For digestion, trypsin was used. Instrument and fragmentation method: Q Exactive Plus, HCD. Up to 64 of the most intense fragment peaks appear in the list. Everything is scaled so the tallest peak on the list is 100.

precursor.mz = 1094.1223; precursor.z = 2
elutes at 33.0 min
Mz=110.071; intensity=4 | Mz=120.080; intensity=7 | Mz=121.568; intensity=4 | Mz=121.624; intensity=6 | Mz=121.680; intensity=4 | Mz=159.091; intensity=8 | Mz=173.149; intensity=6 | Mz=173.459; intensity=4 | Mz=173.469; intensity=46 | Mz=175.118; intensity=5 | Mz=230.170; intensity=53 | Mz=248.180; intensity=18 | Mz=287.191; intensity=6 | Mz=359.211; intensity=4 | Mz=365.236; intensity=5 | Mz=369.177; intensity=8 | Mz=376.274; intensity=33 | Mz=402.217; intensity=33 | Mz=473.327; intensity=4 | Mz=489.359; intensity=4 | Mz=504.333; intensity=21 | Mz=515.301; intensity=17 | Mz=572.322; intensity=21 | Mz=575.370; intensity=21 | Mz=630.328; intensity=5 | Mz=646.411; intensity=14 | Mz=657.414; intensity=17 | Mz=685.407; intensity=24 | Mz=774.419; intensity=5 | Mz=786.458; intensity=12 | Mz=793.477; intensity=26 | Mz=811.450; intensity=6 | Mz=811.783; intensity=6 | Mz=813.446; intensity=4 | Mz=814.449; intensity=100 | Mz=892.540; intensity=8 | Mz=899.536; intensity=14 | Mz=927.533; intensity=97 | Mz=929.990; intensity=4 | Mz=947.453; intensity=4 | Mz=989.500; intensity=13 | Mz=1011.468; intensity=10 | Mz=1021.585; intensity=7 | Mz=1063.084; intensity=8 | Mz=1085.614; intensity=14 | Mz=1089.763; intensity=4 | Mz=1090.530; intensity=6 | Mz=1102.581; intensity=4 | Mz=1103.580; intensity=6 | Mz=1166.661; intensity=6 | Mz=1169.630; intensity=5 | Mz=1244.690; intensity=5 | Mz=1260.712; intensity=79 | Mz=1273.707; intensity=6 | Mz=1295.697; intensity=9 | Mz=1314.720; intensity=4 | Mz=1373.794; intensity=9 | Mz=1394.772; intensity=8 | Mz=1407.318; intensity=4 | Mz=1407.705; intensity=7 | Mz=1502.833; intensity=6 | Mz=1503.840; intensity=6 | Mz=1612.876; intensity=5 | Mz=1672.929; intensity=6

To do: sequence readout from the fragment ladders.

Given a precursor m/z of 1094.1223 and a charge of 2+, the neutral mass equals 2186.230 Da.

y ions: C-terminus first, starting mass water plus a proton (19.018):
y1 376.274: +357.256 = K(+229.16)
y2 504.333: +128.059 = Q
y3 575.370: +71.037 = A
y4 646.411: +71.041 = A
y5 793.477: +147.066 = F
y6 892.540: +99.063 = V
y7 1021.585: +129.045 = E
y? 1260.712: +239.127 = a gap that this step does not resolve
y? 1373.794: +113.082 = L/I
y? 1502.833: +129.039 = E
y? 1672.929: +170.096 = a gap (could be A + V, or G + L/I, in either order)
How far from the last y ion to MH+? 514.31 = a gap (could be E + R, or V + W, after taking off the terminal +229.16, in either order)

Take a proton (1.007) as the start and read the b series from the N-terminus:
b1 287.191: +286.184 = G with the terminal +229.16
b2 402.217: +115.026 = D
b3 515.301: +113.084 = L/I
b4 572.322: +57.021 = G
b5 685.407: +113.085 = L/I
b6 814.449: +129.042 = E
b7 927.533: +113.084 = L/I
b? 1166.661: +239.128 = a gap that this step does not resolve
b? 1295.697: +129.036 = E
b? 1394.772: +99.075 = V
b? 1612.876: +218.104 = a gap (could be A + F, in either order)
From the last b ion up to MH+ less water: 556.35 = a gap that this step does not resolve

These steps get as far as (tmt)-GDLGLEL[gap 239.128]EVFAAQK(tmt), leaving the gaps open. Read L as L or I.

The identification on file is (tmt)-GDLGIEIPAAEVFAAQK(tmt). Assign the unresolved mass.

PAA weighs 239.127, for the gap of 239.128.
Whole peptide: calculated 2186.235 Da, measured 2186.230.

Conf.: almost certain
Marked peaks:
  814.449 b6
  927.533 b7
  1260.712 y10
  230.170 whole tag
  376.274 y1
  402.217 b2
  793.477 y5
  685.407 b5
  572.322 b4
  575.370 y3
  504.333 y2
  515.301 b3
  657.414 a5
  899.536 a7
  646.411 y4
  1085.614 precursor-NH3^2+
  786.458 a6
  1295.697 b11
  1373.794 y11
  892.540 y6
  369.177 internal PAAE
  1394.772 b12
  1021.585 y7
  120.080 imm F
  1166.661 b10
  1503.840 y12 isotope
  1502.833 y12
  1672.929 y14
  287.191 b1
  1612.876 b14